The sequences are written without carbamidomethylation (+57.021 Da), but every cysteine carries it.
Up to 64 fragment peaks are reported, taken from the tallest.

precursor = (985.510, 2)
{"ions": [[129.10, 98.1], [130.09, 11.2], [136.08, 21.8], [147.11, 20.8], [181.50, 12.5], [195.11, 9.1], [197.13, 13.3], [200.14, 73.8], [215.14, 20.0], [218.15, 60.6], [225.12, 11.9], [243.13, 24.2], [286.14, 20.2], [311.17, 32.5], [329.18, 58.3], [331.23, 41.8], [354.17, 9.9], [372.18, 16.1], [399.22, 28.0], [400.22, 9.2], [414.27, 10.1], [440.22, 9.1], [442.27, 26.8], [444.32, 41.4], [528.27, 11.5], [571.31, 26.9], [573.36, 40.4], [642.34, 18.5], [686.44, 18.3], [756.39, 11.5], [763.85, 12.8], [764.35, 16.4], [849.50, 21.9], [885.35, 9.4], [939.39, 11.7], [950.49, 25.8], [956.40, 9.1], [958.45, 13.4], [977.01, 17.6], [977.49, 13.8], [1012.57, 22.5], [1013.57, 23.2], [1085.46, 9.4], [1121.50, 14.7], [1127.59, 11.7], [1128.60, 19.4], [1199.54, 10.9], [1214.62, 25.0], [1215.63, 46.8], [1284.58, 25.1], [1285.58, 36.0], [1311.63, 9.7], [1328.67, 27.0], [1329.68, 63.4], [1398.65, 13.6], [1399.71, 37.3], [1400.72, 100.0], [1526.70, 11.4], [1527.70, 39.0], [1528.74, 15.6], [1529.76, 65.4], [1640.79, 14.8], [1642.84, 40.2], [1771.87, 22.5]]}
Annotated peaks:
147.11 y1 +K
218.15 y2 +A
331.23 y3 +L
444.32 y4 +L
573.36 y5 +E
686.44 y6 +I
849.50 y7 +Y
1012.57 y8 +Y
1127.59 y9 +D
1214.62 y10 +S
1328.67 y11 +N
1399.71 y12 +A
1528.74 y13 +E
200.14 b2 +AK
329.18 b3 +E
442.27 b4 +L
571.31 b5 +E
642.34 b6 +A
756.39 b7 +N
958.45 b9 +SD
1121.50 b10 +Y
1284.58 b11 +Y
1526.70 b13 +IE
763.85 b13 2+
129.10 y1-H2O
130.09 y1-NH3
1311.63 y11-NH3
311.17 b3-H2O
414.27 a4
977.01 p-NH3 2+
215.14 int(EL-CO)
225.12 int(EL-H2O)
243.13 int(EL)
354.17 int(ELE-H2O)
372.18 int(ELE)
440.22 int(YYI)
136.08 imm. Y
764.35 b13 2+ M+1
1013.57 y8 M+1
1285.58 b11 M+1
What it could be:
1. AKELEANSDYYIELLAK (0.99)
PTMs: none; Theoretical neutral mass: 1969.0044 Da; Explained intensity: 63%; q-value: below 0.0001; Protein: ATP-dependent Clp protease proteolytic subunit (KIW84_065795, A0A9D5AAQ2); Taxon: Pisum sativum; Precursor neutral mass: 1969.005 Da; Residues the ladder does not order: A1-K2

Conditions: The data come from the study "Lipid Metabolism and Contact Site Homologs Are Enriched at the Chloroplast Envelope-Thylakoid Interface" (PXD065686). The sample was prepared from Lathyrus oleraceus. Recorded for this sample: material: chloroplast membrane fraction; extract: sucrose gradient membrane fraction, in-gel tryptic digest. Protease used: trypsin. Measurements were performed with Orbitrap Eclipse as the instrument.